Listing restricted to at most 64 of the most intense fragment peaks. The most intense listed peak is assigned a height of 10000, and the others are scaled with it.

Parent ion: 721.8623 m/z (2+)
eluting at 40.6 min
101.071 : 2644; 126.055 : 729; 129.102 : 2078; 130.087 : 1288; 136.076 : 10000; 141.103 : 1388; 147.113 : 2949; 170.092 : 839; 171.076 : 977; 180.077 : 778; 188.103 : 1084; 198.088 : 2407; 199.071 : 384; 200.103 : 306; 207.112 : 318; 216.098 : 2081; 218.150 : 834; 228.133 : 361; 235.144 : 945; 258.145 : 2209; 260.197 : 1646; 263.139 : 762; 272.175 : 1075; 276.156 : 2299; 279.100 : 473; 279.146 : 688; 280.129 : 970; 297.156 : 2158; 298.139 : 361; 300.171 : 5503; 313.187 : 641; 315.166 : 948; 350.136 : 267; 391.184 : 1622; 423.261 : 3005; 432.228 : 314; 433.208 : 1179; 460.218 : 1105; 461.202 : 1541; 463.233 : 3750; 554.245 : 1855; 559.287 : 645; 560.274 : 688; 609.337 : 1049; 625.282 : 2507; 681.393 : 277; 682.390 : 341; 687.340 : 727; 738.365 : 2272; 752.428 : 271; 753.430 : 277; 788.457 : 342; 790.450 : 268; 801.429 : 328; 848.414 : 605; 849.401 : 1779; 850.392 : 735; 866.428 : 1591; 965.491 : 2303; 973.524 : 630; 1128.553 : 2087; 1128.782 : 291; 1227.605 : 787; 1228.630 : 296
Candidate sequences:
- QSVYVQLAYDEK (very high, 99%)
PTMs: none
Formula: C65H99N15O22
Precursor error: +0.8 ppm
Cleavages seen: 10 of 11
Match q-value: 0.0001
From protein: Small ribosomal subunit protein uS8 (rpsH, P66621)
Neutral mass: 1441.710 Da
Residues whose order the peaks leave open: Q1-S2
Matched peaks: 101.07 (a1), 129.10 (y1-H2O), 130.09 (y1-NH3), 136.08 (immonium Y), 147.11 (y1), 188.10 (a2), 198.09 (b2-H2O), 199.07 (b2-NH3), 216.10 (b2), 228.13 (int. VQ), 235.14 (int. VY-CO), 258.15 (y2-H2O), 263.14 (int. VY), 276.16 (y2), 279.10 (int. YD), 297.16 (b3-H2O), 298.14 (b3-NH3), 313.19 (int. QLA), 315.17 (b3), 350.14 (int. AYD), 391.18 (y3), 460.22 (b4-H2O), 461.20 (b4-NH3), 554.25 (y4), 559.29 (b5-H2O), 560.27 (b5-NH3), 625.28 (y5), 687.34 (b6-H2O), 738.37 (y6), 848.41 (y7-H2O), 849.40 (y7-NH3), 866.43 (y7), 965.49 (y8), 1128.55 (y9)

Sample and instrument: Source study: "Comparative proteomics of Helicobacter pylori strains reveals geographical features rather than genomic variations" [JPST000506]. The sample: organism: Helicobacter pylori. Proteins were proteolysed with trypsin.